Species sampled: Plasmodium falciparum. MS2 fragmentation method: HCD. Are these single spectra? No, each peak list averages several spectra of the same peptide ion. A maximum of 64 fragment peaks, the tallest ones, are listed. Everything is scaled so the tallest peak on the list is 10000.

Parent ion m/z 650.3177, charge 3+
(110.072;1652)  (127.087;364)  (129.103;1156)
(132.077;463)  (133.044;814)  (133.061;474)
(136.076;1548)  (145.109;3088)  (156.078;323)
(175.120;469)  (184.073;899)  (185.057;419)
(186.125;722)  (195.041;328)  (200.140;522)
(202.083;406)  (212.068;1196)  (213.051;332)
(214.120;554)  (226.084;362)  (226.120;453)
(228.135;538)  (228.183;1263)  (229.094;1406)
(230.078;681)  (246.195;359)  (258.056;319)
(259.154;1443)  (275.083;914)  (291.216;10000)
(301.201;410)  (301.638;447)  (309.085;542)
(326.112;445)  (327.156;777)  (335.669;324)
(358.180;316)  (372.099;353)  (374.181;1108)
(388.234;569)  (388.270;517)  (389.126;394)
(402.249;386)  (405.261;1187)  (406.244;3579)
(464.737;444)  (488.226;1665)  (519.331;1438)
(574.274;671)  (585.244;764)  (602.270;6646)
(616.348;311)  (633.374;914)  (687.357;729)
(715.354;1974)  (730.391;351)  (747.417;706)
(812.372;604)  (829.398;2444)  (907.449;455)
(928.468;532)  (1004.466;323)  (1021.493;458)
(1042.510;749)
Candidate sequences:
* [iTRAQ4plex]-NDNNINVNC[Carbamidomethyl]NNIDK[iTRAQ4plex]: confident
Modifications: an iTRAQ 4-plex tag on the N-terminus, carbamidomethylation on C9 and an iTRAQ 4-plex tag on K14
Chemical formula: C72[13C]6H129N25[15N]2O29S
Calculated mass: 1947.9312 Da
Share of listed intensity explained: 72%
Annotation:
m/z 291.22: y1
m/z 602.27: b4
m/z 406.24: y2
m/z 145.11: intact tag
m/z 829.40: b6
m/z 715.35: b5
m/z 488.23: b3
m/z 259.15: b1
m/z 519.33: y3
m/z 229.09: NN internal
m/z 374.18: b2
m/z 275.08: NC[Carbamidomethyl] internal
m/z 633.37: y4
m/z 133.04: imm. C(cam)
m/z 585.24: b4-NH3
m/z 1042.51: b8
m/z 687.36: a5
m/z 186.13: NV-CO internal
m/z 747.42: y5
m/z 230.08: DN internal
m/z 574.27: a4
m/z 812.37: b6-NH3
m/z 388.23: y2-H2O
m/z 214.12: NV internal
m/z 228.14: NI internal
m/z 928.47: b7
m/z 200.14: NI-CO internal
m/z 1021.49: y7
m/z 907.45: y6
m/z 202.08: DN-CO internal
m/z 389.13: NC[Carbamidomethyl]N internal
m/z 730.39: y5-NH3
m/z 1004.47: y7-NH3
m/z 616.35: y4-NH3